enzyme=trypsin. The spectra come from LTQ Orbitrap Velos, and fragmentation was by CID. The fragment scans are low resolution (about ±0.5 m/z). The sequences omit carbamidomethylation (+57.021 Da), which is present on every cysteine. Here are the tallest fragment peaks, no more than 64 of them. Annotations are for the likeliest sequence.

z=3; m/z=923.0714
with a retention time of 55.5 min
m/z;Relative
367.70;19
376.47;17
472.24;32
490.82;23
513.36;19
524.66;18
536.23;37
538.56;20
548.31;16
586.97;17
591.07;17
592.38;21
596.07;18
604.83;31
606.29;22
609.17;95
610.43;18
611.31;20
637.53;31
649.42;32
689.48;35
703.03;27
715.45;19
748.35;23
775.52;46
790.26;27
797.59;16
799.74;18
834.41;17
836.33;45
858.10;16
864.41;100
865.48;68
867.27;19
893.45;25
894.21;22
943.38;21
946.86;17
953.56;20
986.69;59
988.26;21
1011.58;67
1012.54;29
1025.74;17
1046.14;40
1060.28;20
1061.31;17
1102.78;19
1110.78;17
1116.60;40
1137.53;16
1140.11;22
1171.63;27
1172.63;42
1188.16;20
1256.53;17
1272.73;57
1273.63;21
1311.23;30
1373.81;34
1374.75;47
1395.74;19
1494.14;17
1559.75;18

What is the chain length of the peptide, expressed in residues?
23 residues.

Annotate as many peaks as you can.
376.47  y3+
536.23  y4+
649.42  y5+
1011.58  y8+
1171.63  y9+
1272.73  y10+
1373.81  y11+
1559.75  y12+
988.26  y16++
472.24  b4+
609.17  b5+
864.41  b8+
604.83  b11++
748.35  b13++
986.69  b17++
1060.28  b18++
1116.60  b19++
1311.23  b22++
893.45  y7-NH3+
592.38  b5-NH3+
775.52  b7-H2O+
596.07  b11-H2O++
943.38  b9-H2O+ or y15-H2O++
865.48  b8+ isotope
1012.54  y8+ isotope
1273.63  y10+ isotope

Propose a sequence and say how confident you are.
1) [+42.0106]-ADSRHPSAPSCWTTCTNFLCTQK	very high, 99%

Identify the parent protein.
Proteolipid protein 2 (A0A8D1NYW4), residues 2 to 24.

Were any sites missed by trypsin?
1 skipped, after R4.